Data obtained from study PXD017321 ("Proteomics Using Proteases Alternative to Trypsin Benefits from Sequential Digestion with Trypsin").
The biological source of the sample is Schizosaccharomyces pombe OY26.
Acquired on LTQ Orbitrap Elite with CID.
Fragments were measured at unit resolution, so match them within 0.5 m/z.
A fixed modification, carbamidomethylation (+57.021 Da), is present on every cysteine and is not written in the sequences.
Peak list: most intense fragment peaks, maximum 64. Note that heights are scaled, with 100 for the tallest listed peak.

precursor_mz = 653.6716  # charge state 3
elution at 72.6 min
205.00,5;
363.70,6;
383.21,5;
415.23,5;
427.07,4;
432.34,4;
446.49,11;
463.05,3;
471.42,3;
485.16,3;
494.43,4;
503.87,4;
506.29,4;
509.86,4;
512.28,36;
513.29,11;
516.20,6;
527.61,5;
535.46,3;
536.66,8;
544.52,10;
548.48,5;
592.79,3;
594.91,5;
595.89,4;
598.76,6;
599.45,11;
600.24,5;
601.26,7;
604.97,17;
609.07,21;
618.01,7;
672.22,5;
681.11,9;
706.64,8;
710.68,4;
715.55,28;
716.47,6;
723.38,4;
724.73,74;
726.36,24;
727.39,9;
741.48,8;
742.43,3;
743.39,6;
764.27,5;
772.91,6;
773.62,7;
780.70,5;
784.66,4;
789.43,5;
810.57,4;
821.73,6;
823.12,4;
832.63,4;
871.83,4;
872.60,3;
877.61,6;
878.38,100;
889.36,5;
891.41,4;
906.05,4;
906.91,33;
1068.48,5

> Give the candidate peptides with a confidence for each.
RKICAVYPVEGSSPPLGE (0.99)

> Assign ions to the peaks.
205.00 = y2 +GE, 415.23 = y4 +PL, 512.28 = y5 +P, 599.45 = y6 +S, 743.39 = y8 +GS, 1068.48 = y11 +PVE, 891.41 = b7, 446.49 = b7++, 544.52 = b9++ +PV, 609.07 = b10++ +E, 681.11 = b12++ +GS, 724.73 = b13++ +S, 878.38 = b16++ +PPL, 906.91 = b17++ +G, 604.97 = b17+++, 726.36 = y8-NH3, 715.55 = b13-H2O++, 513.29 = y5 13C, 727.39 = y8-NH3 13C